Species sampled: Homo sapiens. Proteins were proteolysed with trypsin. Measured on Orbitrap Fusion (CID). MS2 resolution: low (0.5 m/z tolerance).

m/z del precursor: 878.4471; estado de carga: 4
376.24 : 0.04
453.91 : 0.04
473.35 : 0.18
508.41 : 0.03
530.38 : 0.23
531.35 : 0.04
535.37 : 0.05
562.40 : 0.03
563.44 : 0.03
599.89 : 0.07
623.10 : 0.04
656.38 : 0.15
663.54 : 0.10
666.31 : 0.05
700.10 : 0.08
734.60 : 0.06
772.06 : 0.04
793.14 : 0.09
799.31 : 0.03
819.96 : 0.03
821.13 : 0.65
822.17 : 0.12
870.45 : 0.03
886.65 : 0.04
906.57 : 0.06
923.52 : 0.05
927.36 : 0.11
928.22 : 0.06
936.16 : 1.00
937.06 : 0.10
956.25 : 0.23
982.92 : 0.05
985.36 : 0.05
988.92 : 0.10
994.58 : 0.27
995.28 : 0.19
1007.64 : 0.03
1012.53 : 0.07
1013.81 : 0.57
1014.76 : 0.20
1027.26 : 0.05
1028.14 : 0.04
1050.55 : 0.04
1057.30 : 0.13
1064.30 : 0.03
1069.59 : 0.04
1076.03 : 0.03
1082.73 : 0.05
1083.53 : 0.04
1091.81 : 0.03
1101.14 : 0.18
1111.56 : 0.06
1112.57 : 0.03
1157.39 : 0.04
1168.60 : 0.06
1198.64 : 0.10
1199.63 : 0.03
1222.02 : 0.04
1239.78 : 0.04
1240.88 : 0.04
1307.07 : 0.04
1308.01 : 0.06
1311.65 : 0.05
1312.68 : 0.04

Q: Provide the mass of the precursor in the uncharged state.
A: A neutral mass of 3509.759 Da follows from (m/z − 1.00728) × 4.

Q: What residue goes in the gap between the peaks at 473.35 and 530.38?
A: Gap 57.03: glycine (G), residue mass 57.02.

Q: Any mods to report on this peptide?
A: Yes. On the peptide: a TMT 6/10/11-plex tag on the N-terminus and a TMT 6/10/11-plex tag on K28.

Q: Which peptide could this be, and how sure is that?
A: (+229.16)-STNINFYEISSDGNVPSIVHSFEDVGPK(+229.16)
ID confidence: 99%
Runners-up: nothing close

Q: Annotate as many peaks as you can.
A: 376.24 -> y1; 473.35 -> y2; 530.38 -> y3; 821.13 -> y13^2+; 870.45 -> y14^2+; 956.25 -> y16^2+; 1013.81 -> y17^2+; 1057.30 -> y18^2+; 1157.39 -> y20^2+; 906.57 -> b6; 1069.59 -> b7; 1198.64 -> b8; 1311.65 -> b9; 656.38 -> b9^2+; 700.10 -> b10^2+; 886.65 -> b14^2+; 936.16 -> b15^2+; 927.36 -> y15^2+ or b15-18^2+; 531.35 -> y3 iso1; 1199.63 -> b8 iso1; 1312.68 -> b9 iso1